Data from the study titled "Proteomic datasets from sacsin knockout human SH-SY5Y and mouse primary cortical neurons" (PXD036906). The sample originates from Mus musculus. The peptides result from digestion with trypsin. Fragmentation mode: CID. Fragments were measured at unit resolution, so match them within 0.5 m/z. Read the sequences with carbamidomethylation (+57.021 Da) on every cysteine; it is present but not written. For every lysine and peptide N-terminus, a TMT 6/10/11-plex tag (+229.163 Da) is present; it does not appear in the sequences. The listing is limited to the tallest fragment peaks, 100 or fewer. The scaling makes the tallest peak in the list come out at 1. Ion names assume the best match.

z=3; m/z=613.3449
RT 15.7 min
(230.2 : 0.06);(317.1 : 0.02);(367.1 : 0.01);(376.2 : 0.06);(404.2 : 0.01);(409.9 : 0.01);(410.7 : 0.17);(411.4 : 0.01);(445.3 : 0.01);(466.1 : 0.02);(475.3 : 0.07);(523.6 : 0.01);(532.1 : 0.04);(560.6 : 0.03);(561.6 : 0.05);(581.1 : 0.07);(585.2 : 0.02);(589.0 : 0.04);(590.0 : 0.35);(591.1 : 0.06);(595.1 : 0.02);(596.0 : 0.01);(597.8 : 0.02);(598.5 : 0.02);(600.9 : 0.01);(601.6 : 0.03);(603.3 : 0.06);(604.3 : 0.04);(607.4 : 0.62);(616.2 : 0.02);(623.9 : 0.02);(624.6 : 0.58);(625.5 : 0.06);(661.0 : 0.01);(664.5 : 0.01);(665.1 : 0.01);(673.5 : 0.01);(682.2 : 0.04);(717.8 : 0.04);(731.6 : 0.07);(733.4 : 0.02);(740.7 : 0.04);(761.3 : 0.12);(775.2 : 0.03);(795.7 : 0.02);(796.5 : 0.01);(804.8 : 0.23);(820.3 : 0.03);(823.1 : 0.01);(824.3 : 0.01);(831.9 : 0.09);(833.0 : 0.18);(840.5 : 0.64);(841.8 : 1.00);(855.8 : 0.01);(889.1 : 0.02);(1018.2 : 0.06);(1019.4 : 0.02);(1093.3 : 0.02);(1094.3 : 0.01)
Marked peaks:
mz,ion
733.4,y2 +KK
820.3,y3 +S
410.7,y3 2+
532.1,y5 2+ +NE
624.6,y7 2+ +AN
682.2,y8 2+ +D
717.8,y9 2+ +A
761.3,y10 2+ +S
590.0,b4
775.2,b6 +AN
1018.2,b8 +NE
607.4,precursor-H2O 3+
591.1,b4 M+1
Putative peptide: SSADANNESKK
Confidence: confident
Alternative assignments: -
Precursor mass error: -1.2 ppm | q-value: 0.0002 | Taxon: Mus musculus | Precursor neutral mass: 1837.013 Da | Order not shown by the fragments: A5-N6, N7-E8